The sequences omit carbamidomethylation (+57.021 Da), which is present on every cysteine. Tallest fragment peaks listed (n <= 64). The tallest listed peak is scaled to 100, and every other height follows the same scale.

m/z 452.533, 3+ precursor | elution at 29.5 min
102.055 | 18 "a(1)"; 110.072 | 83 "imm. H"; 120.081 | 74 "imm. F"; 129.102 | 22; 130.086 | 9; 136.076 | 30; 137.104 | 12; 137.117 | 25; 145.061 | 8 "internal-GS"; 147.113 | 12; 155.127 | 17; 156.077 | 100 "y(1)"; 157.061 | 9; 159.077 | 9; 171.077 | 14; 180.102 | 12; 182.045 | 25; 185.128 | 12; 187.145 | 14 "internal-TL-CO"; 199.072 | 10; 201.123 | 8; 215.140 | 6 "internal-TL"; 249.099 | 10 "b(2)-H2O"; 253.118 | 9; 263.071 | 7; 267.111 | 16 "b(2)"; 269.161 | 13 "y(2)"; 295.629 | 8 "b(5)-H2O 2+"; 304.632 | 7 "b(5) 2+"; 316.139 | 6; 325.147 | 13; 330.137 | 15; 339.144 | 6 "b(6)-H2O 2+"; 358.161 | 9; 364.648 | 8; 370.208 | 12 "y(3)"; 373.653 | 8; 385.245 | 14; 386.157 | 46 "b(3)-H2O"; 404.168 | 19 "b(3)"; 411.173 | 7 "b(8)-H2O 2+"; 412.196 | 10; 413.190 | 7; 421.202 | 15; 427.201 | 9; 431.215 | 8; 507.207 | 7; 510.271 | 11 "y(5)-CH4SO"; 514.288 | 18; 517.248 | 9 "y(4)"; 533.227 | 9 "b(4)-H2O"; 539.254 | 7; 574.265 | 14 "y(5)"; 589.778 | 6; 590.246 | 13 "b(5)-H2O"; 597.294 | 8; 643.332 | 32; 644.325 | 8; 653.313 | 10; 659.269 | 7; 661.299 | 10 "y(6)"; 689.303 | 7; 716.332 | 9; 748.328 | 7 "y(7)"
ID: EHHFGSSGM(ox)TLH [0.99]
PTMs: oxidation on M9
Calculated mass: 1354.5724 Da
Bond coverage: 9 of 11
Source protein: Thyroid hormone receptor-associated protein 3 (THRAP3, Q9Y2W1)
Residues: 640-651
Observed mass: 1354.577 Da
Residues the ladder does not order: E1-H2, F4-G5

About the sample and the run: The sample comes from Homo sapiens. Conditions of this sample: material: formalin-fixed paraffin-embedded tumor tissue; clinical group: diffuse large B-cell lymphoma; mixed: patient tumor and super-SILAC cell line standard; extract: tryptic peptides, strong anion exchange fractionation. Spectra were acquired by HCD fragmentation.